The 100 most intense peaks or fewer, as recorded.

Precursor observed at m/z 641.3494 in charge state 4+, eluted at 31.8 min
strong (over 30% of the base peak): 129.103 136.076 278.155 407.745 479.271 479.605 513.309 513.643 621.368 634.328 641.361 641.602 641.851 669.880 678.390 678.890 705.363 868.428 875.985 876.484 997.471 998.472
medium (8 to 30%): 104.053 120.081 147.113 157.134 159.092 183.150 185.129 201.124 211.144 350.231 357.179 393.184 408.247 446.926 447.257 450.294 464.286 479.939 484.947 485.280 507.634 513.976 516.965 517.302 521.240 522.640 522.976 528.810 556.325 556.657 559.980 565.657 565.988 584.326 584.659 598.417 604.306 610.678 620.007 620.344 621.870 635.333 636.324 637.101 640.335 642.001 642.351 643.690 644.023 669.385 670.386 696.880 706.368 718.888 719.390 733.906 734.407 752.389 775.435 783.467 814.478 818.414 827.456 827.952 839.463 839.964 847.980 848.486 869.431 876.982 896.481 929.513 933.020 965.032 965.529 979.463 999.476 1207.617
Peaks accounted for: 147.113 = y(1), 278.155 = y(2), 393.184 = y(3), 521.240 = y(4), 634.328 = y(5), 705.363 = y(6), 868.428 = y(7), 997.471 = y(8), 1207.617 = y(10), 604.306 = y(10)++, 818.414 = y(14)++, 598.417 = b(5), 350.231 = b(6)++, 814.478 = b(7), 407.745 = b(7)++, 464.286 = b(8)++, 528.810 = b(9)++, 621.368 = b(11)++, 678.390 = b(12)++, 484.947 = b(13)+++, 783.467 = b(14)++, 522.640 = b(14)+++, 847.980 = b(15)++, 565.657 = b(15)+++, 929.513 = b(16)++, 620.007 = b(16)+++, 965.032 = b(17)++, 643.690 = b(17)+++, 129.103 = y(1)-H2O, 979.463 = y(8)-H2O, 669.385 = b(12)-H2O++, 669.880 = b(12)-NH3++, 839.463 = b(15)-NH3++, 637.101 = precursor-NH3++++, 157.134 = internal AL-CO, 183.150 = internal PL-CO, 185.129 = internal AL, 201.124 = internal IS, 211.144 = internal PL, 357.179 = internal LQD, 104.053 = immonium M, 136.076 = immonium Y, 408.247 = b(7)++ 13C, 485.280 = b(13)+++ 13C, 522.976 = b(14)+++ 13C, 565.988 = b(15)+++ 13C, 620.344 = b(16)+++ 13C, 621.870 = b(11)++ 13C, 635.333 = y(5) 13C, 644.023 = b(17)+++ 13C, 670.386 = b(12)-NH3++ 13C, 678.890 = b(12)++ 13C, 706.368 = y(6) 13C, 839.964 = b(15)-NH3++ 13C, 848.486 = b(15)++ 13C, 869.431 = y(7) 13C, 965.529 = b(17)++ 13C, 998.472 = y(8) 13C, 999.476 = y(8) 13C2
Call: IRISKTDLEGKNPLEYALQDMK (firm, 99%)
Calculated mass: 2561.3523 Da
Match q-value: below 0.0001
Protein's organism: Methanococcus maripaludis
Order not fixed by the main ion series: I1-K5, G10-K11

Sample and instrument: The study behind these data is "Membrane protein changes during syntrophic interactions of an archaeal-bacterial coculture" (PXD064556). The study's record names Nitratidesulfovibrio vulgaris str. Hildenborough and Methanococcus maripaludis S2. Sample details: material: whole cells; medium: CCMA medium, anaerobic, 37 °C; time: stationary phase. The protein sample was treated with trypsin for digestion. The spectra come from Orbitrap Exploris 480, and fragmentation was by HCD.